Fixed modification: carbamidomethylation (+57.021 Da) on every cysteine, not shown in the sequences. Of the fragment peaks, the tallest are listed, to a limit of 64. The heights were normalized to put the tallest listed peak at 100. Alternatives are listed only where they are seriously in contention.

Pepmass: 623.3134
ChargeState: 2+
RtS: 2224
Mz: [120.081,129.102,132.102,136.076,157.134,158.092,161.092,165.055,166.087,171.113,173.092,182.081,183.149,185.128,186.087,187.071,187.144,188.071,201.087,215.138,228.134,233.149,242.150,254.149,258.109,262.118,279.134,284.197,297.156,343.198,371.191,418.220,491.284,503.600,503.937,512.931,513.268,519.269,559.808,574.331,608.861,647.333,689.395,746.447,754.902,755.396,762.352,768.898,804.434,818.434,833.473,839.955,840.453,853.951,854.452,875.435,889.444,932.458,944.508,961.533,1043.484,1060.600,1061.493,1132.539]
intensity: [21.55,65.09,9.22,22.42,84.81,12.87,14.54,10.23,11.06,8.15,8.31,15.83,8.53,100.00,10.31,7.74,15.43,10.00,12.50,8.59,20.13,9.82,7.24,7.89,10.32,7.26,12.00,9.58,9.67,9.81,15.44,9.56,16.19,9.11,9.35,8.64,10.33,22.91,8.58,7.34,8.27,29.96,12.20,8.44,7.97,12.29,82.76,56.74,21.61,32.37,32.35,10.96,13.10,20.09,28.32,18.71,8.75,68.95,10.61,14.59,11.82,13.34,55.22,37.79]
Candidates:
1) IAEGIDQTRGW, 0.99
Modifications: none
Error: -2.2 ppm
Organism: Homo sapiens
Peak assignments: 157.134 is a2; 171.113 is int GI; 173.092 is int AE-CO; 185.128 is b2; 187.071 is int EG; 201.087 is int AE; 258.109 is int AEG; 262.118 is y2; 343.198 is a4; 371.191 is b4; 418.220 is y3; 519.269 is y4; 647.333 is y5; 762.352 is y6; 875.435 is y7; 932.458 is y8; 1043.484 is y9-H2O; 1061.493 is y9; 1132.539 is y10

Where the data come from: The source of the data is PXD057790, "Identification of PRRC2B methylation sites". The sample comes from Homo sapiens. Experimental condition: strain: HEK 293T; extract: chymotrypsin digest. Digestion protease: chymotrypsin. MS/MS on Q Exactive, fragmentation by HCD.